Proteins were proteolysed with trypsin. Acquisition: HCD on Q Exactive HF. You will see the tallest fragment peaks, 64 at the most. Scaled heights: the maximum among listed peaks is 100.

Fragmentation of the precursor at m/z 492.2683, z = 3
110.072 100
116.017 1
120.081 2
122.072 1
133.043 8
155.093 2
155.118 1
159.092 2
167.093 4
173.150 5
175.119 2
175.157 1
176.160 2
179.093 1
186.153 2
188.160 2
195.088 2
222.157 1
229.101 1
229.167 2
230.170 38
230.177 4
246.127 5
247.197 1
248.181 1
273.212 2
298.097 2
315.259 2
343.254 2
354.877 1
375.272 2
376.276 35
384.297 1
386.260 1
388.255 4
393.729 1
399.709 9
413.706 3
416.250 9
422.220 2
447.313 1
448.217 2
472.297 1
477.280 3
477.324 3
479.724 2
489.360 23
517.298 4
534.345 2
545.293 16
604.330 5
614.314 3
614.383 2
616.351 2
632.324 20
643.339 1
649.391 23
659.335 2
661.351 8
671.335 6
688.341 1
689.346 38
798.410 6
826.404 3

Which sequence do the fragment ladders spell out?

The precursor ion (m/z 492.2683, charge 3+) has a neutral mass of 1473.783 Da.

y series from the C-terminal end, starting value H2O + H+ (19.018):
y1 376.276: +357.258 = K(+229.16)
y2 489.360: +113.084 = L/I
y3 649.391: +160.031 = C(+57.02)
Delta (MH+ - last y): 825.40 = a gap that this step does not resolve

The b ladder begins at 1.007 (a proton) and is read from the N-terminus:
b1 416.250: +415.243 = W with the terminal +229.16
b2 545.293: +129.043 = E
b3 632.324: +87.031 = S
b4 689.346: +57.022 = G
b5 826.404: +137.058 = H
From the last b ion to the whole peptide (MH+ - H2O): 630.38 = a gap that this step does not resolve

The match is the peptide [TMT6plex]-WESGHC[Carbamidomethyl]LK[TMT6plex]. Its calculated mass is 1473.780 Da. The steps do not tell L from I, so the letters chosen there are not shown by the ladders.

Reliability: very strong
What each peak is: 110.072 imm. H, 133.043 imm. C(cam), 159.092 imm. W, 167.093 internal-GH-CO, 195.088 internal-GH, 230.170 tag ion, 298.097 internal-HC[Carbamidomethyl], 376.276 y1, 388.255 a1, 393.729 y4 2+, 413.706 b5 2+, 416.250 b1, 489.360 y2, 517.298 a2, 545.293 b2, 604.330 a3, 614.314 b3-H2O, 632.324 b3, 649.391 y3, 661.351 a4, 671.335 b4-H2O, 689.346 b4, 798.410 a5, 826.404 b5